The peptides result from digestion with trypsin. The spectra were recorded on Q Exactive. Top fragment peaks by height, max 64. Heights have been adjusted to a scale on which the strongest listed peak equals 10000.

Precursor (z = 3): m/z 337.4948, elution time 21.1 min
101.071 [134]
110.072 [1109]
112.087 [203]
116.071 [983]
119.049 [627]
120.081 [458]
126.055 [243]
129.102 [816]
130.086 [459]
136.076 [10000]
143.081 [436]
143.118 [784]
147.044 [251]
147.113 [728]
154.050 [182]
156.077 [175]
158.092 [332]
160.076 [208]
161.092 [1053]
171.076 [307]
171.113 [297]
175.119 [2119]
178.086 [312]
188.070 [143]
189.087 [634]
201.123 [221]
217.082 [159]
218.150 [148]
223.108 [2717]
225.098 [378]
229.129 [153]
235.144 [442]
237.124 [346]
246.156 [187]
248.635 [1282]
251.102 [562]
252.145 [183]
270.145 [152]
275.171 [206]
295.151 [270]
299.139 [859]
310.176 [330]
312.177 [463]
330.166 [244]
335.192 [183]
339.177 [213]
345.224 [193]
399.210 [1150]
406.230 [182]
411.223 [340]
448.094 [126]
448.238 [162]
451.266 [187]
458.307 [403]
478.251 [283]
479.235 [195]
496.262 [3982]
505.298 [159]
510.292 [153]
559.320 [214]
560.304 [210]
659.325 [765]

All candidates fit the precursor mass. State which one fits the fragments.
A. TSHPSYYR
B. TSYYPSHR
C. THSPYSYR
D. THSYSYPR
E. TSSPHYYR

B. Looking at matched b and y ions, we get 2 for A, 8 for B, 1 for C, 1 for D and 2 for E.

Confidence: 99%
Annotation: imm H = 110.072 | imm R-17 = 112.087 | imm Y = 136.076 | y(1)-17 = 158.092 | a(2) = 161.092 | b(2)-18 = 171.076 | y(1) = 175.119 | b(2) = 189.087 | SY-28 internal = 223.108 | SH internal = 225.098 | y(4)^2 = 248.635 | SY internal = 251.102 | y(2)-17 = 295.151 | y(2) = 312.177 | y(5)^2 = 330.166 | y(3) = 399.210 | y(4)-18 = 478.251 | y(4)-17 = 479.235 | y(4) = 496.262 | y(5) = 659.325